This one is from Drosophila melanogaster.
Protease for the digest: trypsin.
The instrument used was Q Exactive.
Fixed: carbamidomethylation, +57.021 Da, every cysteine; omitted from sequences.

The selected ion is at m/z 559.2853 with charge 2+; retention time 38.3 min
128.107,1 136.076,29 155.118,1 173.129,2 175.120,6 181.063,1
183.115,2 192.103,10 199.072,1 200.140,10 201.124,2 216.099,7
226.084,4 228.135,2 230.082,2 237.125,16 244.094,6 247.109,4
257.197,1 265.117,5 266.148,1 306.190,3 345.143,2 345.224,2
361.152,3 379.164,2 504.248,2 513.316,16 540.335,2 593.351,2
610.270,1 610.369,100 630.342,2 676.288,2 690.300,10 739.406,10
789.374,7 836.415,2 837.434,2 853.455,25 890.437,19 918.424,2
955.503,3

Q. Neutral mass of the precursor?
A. Taking the proton mass 1.00728 off the m/z and then multiplying by 2 gives 1116.556 Da.

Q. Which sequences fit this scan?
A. YTNEPPAGIR
Match probability: 99%

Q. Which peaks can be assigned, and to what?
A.
610.369  y6
136.076  imm Y
853.455  y8
513.316  y5
237.125  a2
739.406  y7
216.099  TN internal
175.120  y1
244.094  NE internal
265.117  b2
247.109  b2-H2O
226.084  NE-H2O internal
361.152  b3-H2O
836.415  y8-NH3
593.351  y6-NH3
379.164  b3
345.224  y3
345.143  TNE internal

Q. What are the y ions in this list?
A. y1, y3, y5, y6, y7 and y8.

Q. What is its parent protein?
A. Male fertility factor kl3 (kl-3, A8Y5B7), residues 4117 to 4126.

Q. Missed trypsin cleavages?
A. There are none.

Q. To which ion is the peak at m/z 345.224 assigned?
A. m/z 345.224 is identified as y3, representing the last 3 residues (GIR), charge 1+.